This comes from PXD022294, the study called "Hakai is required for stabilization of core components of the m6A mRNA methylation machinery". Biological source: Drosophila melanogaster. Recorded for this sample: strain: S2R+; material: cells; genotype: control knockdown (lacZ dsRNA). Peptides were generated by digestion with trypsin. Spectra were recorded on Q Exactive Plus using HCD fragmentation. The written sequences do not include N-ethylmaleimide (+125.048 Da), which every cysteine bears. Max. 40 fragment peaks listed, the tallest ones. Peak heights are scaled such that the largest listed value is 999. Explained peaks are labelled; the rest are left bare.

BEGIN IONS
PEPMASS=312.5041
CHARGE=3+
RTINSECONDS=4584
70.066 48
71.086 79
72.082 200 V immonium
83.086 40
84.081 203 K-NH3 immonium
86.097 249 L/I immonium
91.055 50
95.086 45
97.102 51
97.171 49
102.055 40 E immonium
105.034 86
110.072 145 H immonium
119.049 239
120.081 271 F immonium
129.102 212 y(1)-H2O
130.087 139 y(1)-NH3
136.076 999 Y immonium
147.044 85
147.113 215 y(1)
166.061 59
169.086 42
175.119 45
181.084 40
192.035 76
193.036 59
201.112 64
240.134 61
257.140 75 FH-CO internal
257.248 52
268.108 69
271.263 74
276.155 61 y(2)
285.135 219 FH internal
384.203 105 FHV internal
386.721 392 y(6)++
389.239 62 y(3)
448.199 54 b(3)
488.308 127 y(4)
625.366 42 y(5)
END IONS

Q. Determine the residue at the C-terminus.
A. Lysine, written K.

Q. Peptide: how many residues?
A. Number of residues: 7.

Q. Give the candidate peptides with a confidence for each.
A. YFHVLEK, probability 99%

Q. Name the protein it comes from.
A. LD44919p (Gtf3c3, Q7JVW5), residues 285 to 291.